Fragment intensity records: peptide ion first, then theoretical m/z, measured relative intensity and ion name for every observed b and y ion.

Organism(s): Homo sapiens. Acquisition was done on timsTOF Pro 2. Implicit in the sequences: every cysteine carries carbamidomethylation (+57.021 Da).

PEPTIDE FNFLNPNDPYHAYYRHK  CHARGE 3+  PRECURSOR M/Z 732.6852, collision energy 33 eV
262.119 29 b2+
409.187 100 b3+
522.271 36 b4+
603.336 21 y4+
617.809 31 y9++
636.314 42 b5+
675.323 34 y10++
732.344 34 y11++
733.367 45 b6+
766.399 26 y5+
780.871 40 y12++
837.437 13 y6+
837.892 29 y13++
894.434 39 y14++
967.968 33 y15++
974.495 18 y7+
1024.990 21 y16++
1059.489 11 b9+
1137.559 13 y8+
1234.612 17 y9+
1463.682 11 y11+

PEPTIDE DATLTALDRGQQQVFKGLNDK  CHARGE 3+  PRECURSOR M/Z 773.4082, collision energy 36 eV
288.119 100 b3+
376.183 88 y3+
411.229 73 y7++
546.288 17 y5+
759.413 18 y13++
821.452 58 y7+
908.987 97 y16++
920.520 69 y8+
957.500 58 b9+
959.511 57 y17++
1016.053 85 y18++
1048.579 85 y9+
1066.577 53 y19++
1086.556 90 b20++

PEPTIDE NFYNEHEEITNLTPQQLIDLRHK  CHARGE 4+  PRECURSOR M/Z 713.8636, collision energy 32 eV
391.238 67 y6++
425.182 41 b3+
440.273 37 y3+
511.809 11 y8++
539.225 30 b4+
553.357 100 y4+
624.365 93 y10++
639.275 67 b10++
668.384 51 y5+
674.888 54 y11++
731.430 56 y12++
752.839 45 b12++
781.468 34 y6+
788.452 51 y13++
805.326 32 b6+
838.976 51 y14++
894.552 45 y7+
895.518 53 y15++
1022.611 52 y8+
1024.560 31 y17++
1063.412 38 b8+
1150.669 32 y9+
1176.496 63 b9+
1247.722 42 y10+
1348.770 6 y11+

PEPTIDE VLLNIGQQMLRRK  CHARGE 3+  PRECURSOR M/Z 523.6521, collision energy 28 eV
440.287 12 b4+
508.793 31 y8++
565.335 22 y9++
622.356 85 y10++
678.898 100 y11++
711.922 27 b12++
735.440 41 y12++
738.451 17 b7+
1016.578 4 y8+

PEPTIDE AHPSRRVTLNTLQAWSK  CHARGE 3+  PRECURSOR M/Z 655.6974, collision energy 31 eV
393.188 91 b4+
420.224 95 y3+
617.344 64 b11++
737.916 66 b13++
773.434 100 b14++
866.474 89 b15++
878.995 81 y15++
909.990 65 b16++
1060.579 50 y9+